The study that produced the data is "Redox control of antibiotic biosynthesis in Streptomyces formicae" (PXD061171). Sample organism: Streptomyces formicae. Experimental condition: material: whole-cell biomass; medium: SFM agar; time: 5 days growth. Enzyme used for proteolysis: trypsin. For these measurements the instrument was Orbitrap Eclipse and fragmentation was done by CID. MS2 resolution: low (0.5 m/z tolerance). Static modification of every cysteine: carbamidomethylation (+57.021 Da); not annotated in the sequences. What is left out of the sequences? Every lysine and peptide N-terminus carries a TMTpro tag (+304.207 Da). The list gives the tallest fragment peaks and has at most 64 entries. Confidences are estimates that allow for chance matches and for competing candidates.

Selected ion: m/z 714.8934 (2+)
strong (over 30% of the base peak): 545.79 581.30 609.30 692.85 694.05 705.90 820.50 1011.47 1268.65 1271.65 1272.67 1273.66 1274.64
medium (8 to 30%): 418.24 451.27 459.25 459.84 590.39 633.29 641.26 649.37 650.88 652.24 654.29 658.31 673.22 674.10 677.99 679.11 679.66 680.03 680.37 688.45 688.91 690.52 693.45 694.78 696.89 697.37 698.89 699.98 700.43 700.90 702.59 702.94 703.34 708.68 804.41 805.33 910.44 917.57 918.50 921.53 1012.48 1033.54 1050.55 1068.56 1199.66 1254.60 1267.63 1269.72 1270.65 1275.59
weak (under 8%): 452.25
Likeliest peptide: LTATETFWR (prob. 90%)
Mods: only the fixed ones
Formula: C60[13C]7H102N14[15N]2O18
Calculated mass: 1427.7734 Da
Source protein: Trehalase (KY5_1677, A0A291Q5C8)
Protein's organism: Streptomyces formicae
Neutral mass: 1427.772 Da
Order not shown by the fragments: T4-E5
Matched peaks: 705.90 -> precursor-H2O++; 820.50 -> b5+; 1011.47 -> y8+; 609.30 -> y4+; 418.24 -> b1+; 1068.56 -> b7+; 1254.60 -> b8+; 910.44 -> y7+; 1012.48 -> y8+ M+1; 921.53 -> b6+; 1050.55 -> b7-H2O+; 590.39 -> b3+